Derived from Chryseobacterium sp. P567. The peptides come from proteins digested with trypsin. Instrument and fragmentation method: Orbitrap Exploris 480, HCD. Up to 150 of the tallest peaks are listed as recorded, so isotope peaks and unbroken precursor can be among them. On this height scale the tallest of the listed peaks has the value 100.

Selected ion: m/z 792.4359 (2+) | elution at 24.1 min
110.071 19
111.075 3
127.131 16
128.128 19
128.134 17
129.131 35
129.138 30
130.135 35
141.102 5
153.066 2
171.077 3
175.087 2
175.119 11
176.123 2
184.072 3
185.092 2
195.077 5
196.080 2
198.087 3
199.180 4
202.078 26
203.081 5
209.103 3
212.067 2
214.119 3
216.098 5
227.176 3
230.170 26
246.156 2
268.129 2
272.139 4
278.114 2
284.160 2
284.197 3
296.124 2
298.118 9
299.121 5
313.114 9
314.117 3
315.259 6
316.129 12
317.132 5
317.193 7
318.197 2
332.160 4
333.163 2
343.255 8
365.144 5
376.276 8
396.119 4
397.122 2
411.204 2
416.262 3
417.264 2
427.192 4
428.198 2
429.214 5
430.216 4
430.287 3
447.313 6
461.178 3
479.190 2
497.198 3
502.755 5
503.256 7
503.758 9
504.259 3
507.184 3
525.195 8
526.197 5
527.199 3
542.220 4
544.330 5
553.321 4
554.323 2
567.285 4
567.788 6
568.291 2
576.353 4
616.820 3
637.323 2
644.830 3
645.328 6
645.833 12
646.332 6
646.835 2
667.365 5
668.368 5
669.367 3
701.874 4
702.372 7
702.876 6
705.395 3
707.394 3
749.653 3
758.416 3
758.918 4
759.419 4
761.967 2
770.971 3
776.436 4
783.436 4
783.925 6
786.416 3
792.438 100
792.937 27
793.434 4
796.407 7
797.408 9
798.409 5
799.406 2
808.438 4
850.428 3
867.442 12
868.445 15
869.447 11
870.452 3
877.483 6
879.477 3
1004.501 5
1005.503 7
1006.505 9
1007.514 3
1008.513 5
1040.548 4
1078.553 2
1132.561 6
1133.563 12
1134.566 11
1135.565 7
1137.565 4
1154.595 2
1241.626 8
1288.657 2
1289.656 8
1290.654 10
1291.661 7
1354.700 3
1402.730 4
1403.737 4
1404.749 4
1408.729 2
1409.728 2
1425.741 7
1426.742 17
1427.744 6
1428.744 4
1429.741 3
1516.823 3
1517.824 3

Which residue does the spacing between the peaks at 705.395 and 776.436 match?
gap=71.041; residue=alanine (A); residue mass=71.037

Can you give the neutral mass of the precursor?
1582.857 Da, from (m/z − 1.00728) × 2.

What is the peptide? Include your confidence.
[+229.1629]-ISNYTAEEAK[+229.1629]
Assignment confidence: 0.99
Other candidates: none found

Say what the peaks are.
792.438 is parent(2+); 129.131 is reporter ion; 130.135 is reporter ion; 129.138 is reporter ion; 792.937 is parent(2+) isotope; 230.170 is whole tag; 128.128 is reporter ion; 128.134 is reporter ion; 127.131 is reporter ion; 1241.626 is y9; 343.255 is b1; 376.276 is y1; 447.313 is y2; 315.259 is a1; 783.925 is parent-NH3(2+); 877.483 is y6; 1008.513 is b7; 544.330 is b3; 783.436 is parent-H2O(2+); 1137.565 is b8; 576.353 is y3; 776.436 is y5; 808.438 is b5; 793.434 is parent(2+) 2nd isotope; 1040.548 is y7; 430.287 is b2; 707.394 is b4; 879.477 is b6; 705.395 is y4; 1154.595 is y8

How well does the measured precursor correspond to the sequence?
Since the calculated m/z is 792.4377, the error works out to -2.3 ppm.

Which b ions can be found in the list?
b1, b2, b3, b4, b5, b6, b7 and b8.

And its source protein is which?
Ribonuclease Y (rny, A0AAD0YZQ4, Chryseobacterium indologenes), residues 149 to 158.

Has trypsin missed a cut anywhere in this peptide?
No, none.